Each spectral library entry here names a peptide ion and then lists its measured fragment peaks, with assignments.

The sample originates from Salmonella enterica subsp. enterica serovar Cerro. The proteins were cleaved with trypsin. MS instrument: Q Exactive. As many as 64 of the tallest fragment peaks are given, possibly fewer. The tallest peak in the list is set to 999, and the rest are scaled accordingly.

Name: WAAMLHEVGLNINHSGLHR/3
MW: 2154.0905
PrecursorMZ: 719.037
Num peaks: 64
158.0963 295
159.0917 617 immonium W
170.0608 93
175.1189 635 y1
203.0845 278 int AM
213.1018 123
230.1288 414 a2
241.0972 89
251.1499 218 int LH
252.1085 184 int NH
258.1232 568 b2
267.1082 422 int HE
274.1225 86 int AAM
284.1399 104
312.1769 98 y2
329.1607 874 b3
353.6901 234 y6²⁺
367.1776 94
380.1933 202 int LHE
410.7122 101 y7²⁺
460.2025 104 b4
482.2834 440 y4
528.2711 118
528.6157 103
569.3159 893 y5
601.3192 94
609.3288 96 y11²⁺
627.9918 86
633.3325 198 y17³⁺
651.6697 94
653.3057 95
658.8624 244 y12²⁺
682.3519 95 a6
705.8673 105
706.3737 723 y6
708.3577 181
710.3470 189 b6
713.3694 207 precursor-NH3³⁺
714.0284 306
714.8716 197 y13-NH3²⁺
723.3851 226 y13²⁺
723.8858 276 y13²⁺ isotope
783.3999 191 y14-NH3²⁺
791.9148 487 y14²⁺
792.4140 618 y14²⁺ isotope
820.4152 999 y7
839.3904 102 b7
848.4440 314
848.9591 228
914.4848 96
915.4734 91
933.4998 249 y8
949.4924 246 y17²⁺
949.9978 313 y17²⁺ isotope
1047.5361 234 y9
1136.5312 104
1200.6211 115 y11-NH3
1217.6362 399 y11
1218.6705 365
1222.5997 188 b11
1316.7300 346 y12
1317.7039 306
1445.7649 214 y13
1446.7677 217 y13 isotope
Probability correct: 99%

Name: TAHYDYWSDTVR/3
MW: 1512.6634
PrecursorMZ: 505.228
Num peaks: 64
110.0715 498 immonium H
116.0707 82
120.0808 203
127.0864 32
129.1024 216
130.0651 543
130.0863 94
132.0806 161
136.0755 616 immonium Y
143.1176 67
145.0969 68 a2
147.1125 164
157.1334 265
158.0923 37 y1-NH3
159.0915 999 immonium W
169.0969 191
169.1332 60
170.0600 59
171.1125 66
173.0917 35 b2
173.1282 105 int TV-CO
175.1188 325 y1
185.1283 127
185.1640 36
187.0866 164
197.0917 78
197.1288 58
199.1803 107
201.0868 34
201.1232 63 int TV
215.1389 36
217.1358 94
234.1444 91
235.1438 97
257.1608 30 y2-NH3
258.1599 62
274.1871 72 y2
288.2019 29
301.1277 66 int HY
304.1132 32 int SDT
310.1501 188 b3
354.1433 32
375.2352 342 y3
393.2250 124
416.1534 75 int HYD
455.1991 29 b4-H2O
486.7291 77
490.2622 207 y4
491.2568 64
561.3216 30
577.2930 652 y5
588.2379 183 b5
594.7714 60
607.2861 32
651.3058 97
722.3103 93
723.3034 100 a6
724.3203 59
749.3902 34
751.2997 107 b6
763.3773 31 y6
785.4354 33
824.4551 83
835.3953 120
Probability correct: 99%

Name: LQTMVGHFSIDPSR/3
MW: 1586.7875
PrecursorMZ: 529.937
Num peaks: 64
110.0716 140 immonium H
120.0810 218 immonium F
129.1027 49 int VG-CO
131.1179 244
136.0758 134
143.1180 49
147.1134 23
157.0972 90 int VG
167.0929 39 int GH-CO
171.1130 77
175.1189 157 y1
195.0885 74 int GH
203.1200 36
205.0998 122 int TM-CO
208.0974 71
221.1285 363
225.1234 115 b2-NH3
233.0956 104 int TM
242.1497 171 b2
249.1234 304
250.1230 22
268.1652 40
285.1346 24 int HF
294.1555 49 y5²⁺
311.1833 24
341.1920 51 y3-H2O
343.1970 41 b3
349.2155 40
359.2036 999 y3
425.1989 36 int MVGH
474.2332 55 b4
479.7384 71 y8²⁺
486.5740 20
490.7319 20
498.2509 40
508.2523 85 y9²⁺
513.3382 148
526.2453 53
534.3088 42
551.3176 46
557.7867 49 b10²⁺
587.3166 47 y5
600.2802 46
611.3633 21
657.2983 22
673.3190 22
673.8293 70 y12²⁺
674.3433 258 y6
675.3554 77
693.3915 75
697.4240 228
712.4108 23
720.3430 23
729.3494 23 y13-NH3²⁺
756.3660 38
757.5117 62
810.5110 50
821.4172 232 y7
856.4527 22
913.4824 53
958.4596 21 y8
988.4499 44
1015.4922 116 y9
1114.5682 51 b10
Probability correct: 99%

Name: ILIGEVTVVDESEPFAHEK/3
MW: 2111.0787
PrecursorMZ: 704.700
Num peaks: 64
147.1132 25 y1
171.1121 118 int IG
171.1491 31
173.1284 137 int VT-CO
183.1128 110 int VT-H2O
187.0712 167 int GE
199.1803 999 a2
201.1229 202 int VT
215.1022 28 int VD
217.0813 52 int ES
227.1751 688 b2
229.1177 27 int EV
245.0767 67 int DE
258.1437 92 y2-H2O
267.1088 100 int HE
272.1609 27
276.1544 59 y2
282.1812 80 int VTV-H2O
286.1392 176 int GEV
296.1968 24
300.1547 299 int IGE
300.1912 79 int VTV
312.1541 53
314.0986 49
354.2021 24
364.6869 101 y6²⁺
369.1759 296
371.2275 85
387.1868 175 int GEVT
399.2219 113 int IGEV
413.2111 293 y3
425.2275 33
453.2236 55 int PFAH
468.2429 192
482.2603 126
484.2508 146 y4
486.2533 77
500.2707 60
536.3118 25
581.3286 67
582.2581 95
595.3479 30
599.3382 58
631.3181 86 y5
708.4207 53 b7-H2O
710.3605 27 y6-H2O
728.3711 838 y6
744.8616 30
800.9329 26
825.5237 27
839.4020 53 y7-H2O
857.4130 91 y7
886.9182 27 y16²⁺
938.5958 23
944.4449 276 y8
1056.4796 51
1073.4877 203 y9
1170.5071 59 y10-H2O
1188.5167 525 y10
1269.5724 27 y11-H2O
1287.5803 579 y11
1386.6575 204 y12
1487.6913 219 y13
1587.7499 53
Probability correct: 99%

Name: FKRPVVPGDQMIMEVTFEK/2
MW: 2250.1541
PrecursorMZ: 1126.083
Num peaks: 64
197.1281 77 int PV
221.1287 149 int TF-CO
249.1230 231 int TF
258.1454 448 y2-H2O
261.0904 83 int ME
270.1085 125 int PGD
276.1534 372 y2
277.1173 82 int FE
398.1656 173 int PGDQ
423.2234 611 y3
432.2715 540 b3
524.2720 957 y4
529.2094 140 int PGDQM
562.8166 208 b10²⁺
590.3370 124
623.3371 441 y5
628.3274 374 b11²⁺
642.2930 210 int PGDQMI
671.3790 78
684.8779 480 b12²⁺
699.4672 363 a6
727.4609 999 b6
750.3986 305 b13²⁺
752.3801 228 y6
814.9162 446 b14²⁺
815.4234 524 b14²⁺ isotope
864.4501 206 b15²⁺
864.9466 265 b15²⁺ isotope
883.4196 215 y7
900.5544 179
902.3781 152
905.9640 229 b16-H2O²⁺
914.9778 262 b16²⁺
979.5082 157 b17-H2O²⁺
989.0054 237
996.5609 896 b9
1001.4448 152
1053.0275 220 b18²⁺
1053.5309 327 b18²⁺ isotope
1117.0747 263 precursor-H2O²⁺
1117.5859 394 precursor-H2O²⁺ isotope
1255.6360 415
1340.7484 161 a12
1341.7466 185 a12 isotope
1368.7465 200 b12
1369.7433 230 b12 isotope
1471.7753 135
1472.7986 80
1499.7803 256 b13
1524.7020 404 y13
1525.7150 422 y13 isotope
1600.8352 164 a14
1628.8269 608 b14
1630.8121 148
1699.8901 201 a15
1700.8868 292 a15 isotope
1727.8926 403 b15
1785.9056 77
1801.9723 165
1811.9136 130 b16-NH3
1819.8877 226 y16
1828.9218 183 b16
1829.9763 163
1977.0133 132
Probability correct: 99%

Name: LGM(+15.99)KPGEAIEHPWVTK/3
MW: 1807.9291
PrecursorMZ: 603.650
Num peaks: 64
129.1023 999 y1-H2O
130.0862 238 y1-NH3
136.0758 332
147.1129 378 y1
155.0817 120
171.1126 160 b2
171.1492 157
173.1283 390
175.1191 106
183.1495 88
199.1434 61
201.1232 396
212.1390 264
216.0980 111
218.1498 96
230.1499 129 y2-H2O
235.1194 102
248.1606 365 y2
254.1490 57 b3-CH4SO
256.1439 106
257.1414 59
267.1086 93
269.1604 62
276.1372 157
284.1421 323
315.6840 100 y5²⁺
318.1481 144 b3
347.2304 207 y3
355.1613 304 int PGEA
382.2435 103 b4-CH4SO
383.2079 290 int PWV
418.6940 195
447.2001 83
466.2459 100
468.2433 52 int PGEAI
533.3039 129 y4
548.3093 120
582.3168 157 precursor-CH4SO³⁺
582.6499 224 precursor-CH4SO³⁺ isotope
597.2904 137 int PGEAIE
624.2996 52
630.3610 826 y5
633.8265 88 y11²⁺
665.3642 60 b7-CH4SO
682.3541 482 y12²⁺
725.3800 51
734.3405 246
736.4043 187
739.3313 51
746.9004 159
749.4070 168 y6-H2O
767.4137 157 y6
800.3961 182 b8
836.3817 172
885.4835 102
893.3935 446
896.4550 226 y7
978.5298 112 b10-CH4SO
1006.4928 156
1080.5874 99 y9
1095.6198 118
1116.5720 124
1266.6147 76
1363.6990 101 y12
Probability correct: 99%